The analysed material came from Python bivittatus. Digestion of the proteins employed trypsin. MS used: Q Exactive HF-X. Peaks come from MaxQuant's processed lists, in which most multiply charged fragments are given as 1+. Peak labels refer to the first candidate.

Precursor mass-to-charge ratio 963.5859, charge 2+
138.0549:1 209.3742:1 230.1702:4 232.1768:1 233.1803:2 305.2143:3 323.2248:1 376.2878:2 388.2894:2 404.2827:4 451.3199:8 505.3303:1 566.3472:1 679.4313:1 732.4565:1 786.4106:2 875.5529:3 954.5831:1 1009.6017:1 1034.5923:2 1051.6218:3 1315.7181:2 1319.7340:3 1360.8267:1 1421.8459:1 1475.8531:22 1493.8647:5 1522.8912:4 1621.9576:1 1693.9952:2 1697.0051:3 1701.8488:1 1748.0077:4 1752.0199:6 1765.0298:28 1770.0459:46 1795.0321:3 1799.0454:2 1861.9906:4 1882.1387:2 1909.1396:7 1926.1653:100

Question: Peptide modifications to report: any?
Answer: Yes. What should be reported: a TMTpro tag on the N-terminus and a TMTpro tag on K11.

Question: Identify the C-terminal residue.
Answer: Lysine, K.

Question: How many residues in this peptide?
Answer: 11 residues in total.

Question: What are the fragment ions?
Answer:
305.2143 intact tag
376.2878 a1+
404.2827 b1+
451.3199 y1+
505.3303 b2+
566.3472 y2+
679.4313 y3+
732.4565 b4+
875.5529 y5+
954.5831 parent-H2O++
1034.5923 b6-NH3+
1051.6218 b6+
1360.8267 b9+
1421.8459 y9+
1475.8531 b10+
1522.8912 y10+
1926.1653 parent+

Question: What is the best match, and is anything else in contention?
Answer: [+304.2071]-VTLNYRPVIDK[+304.2071]
Match probability: 0.99

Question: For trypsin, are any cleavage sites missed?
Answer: Missed sites: 0.